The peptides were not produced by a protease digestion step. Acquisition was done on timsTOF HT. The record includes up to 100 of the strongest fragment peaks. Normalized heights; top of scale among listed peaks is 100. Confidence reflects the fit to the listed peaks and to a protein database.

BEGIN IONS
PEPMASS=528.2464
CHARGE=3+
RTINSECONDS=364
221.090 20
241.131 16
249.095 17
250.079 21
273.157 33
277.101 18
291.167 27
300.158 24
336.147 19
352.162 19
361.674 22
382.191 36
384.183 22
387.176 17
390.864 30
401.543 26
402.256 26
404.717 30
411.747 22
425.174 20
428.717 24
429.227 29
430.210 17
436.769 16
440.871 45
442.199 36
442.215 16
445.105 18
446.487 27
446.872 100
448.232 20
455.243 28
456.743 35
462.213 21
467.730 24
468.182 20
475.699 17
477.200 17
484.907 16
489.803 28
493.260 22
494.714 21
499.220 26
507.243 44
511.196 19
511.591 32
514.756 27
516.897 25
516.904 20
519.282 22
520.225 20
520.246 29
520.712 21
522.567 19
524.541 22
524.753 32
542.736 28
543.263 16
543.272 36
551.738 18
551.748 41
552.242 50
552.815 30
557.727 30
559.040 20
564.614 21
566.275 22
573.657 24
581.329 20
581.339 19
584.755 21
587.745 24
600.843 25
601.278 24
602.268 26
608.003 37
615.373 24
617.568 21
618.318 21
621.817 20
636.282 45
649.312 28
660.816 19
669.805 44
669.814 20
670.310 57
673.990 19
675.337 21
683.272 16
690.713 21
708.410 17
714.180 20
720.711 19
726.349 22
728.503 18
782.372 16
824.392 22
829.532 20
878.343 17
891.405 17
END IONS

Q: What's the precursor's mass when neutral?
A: 1581.717 Da, found by subtracting 1.00728 from the m/z and multiplying the difference by 3.

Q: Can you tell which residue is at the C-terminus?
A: K, lysine.

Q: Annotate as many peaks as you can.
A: y3 +GSK = 291.167, y5 +SE = 507.243, y6 +E = 636.282, y7++ +H = 387.176, y9++ +SQ = 494.714, y10++ +N = 551.738, y11++ +V = 601.278, y12++ +H = 669.805, y12+++ = 446.872, y13++ +L = 726.349, b3 +MLH = 382.191, b4++ +V = 241.131, y3-H2O = 273.157, y8-H2O++ = 442.199, y10-H2O++ = 542.736, precursor-NH3+++ = 522.567, y12++ isotope = 670.310

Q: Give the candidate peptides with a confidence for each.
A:
1. MLHVNSQHESEGSK (0.99)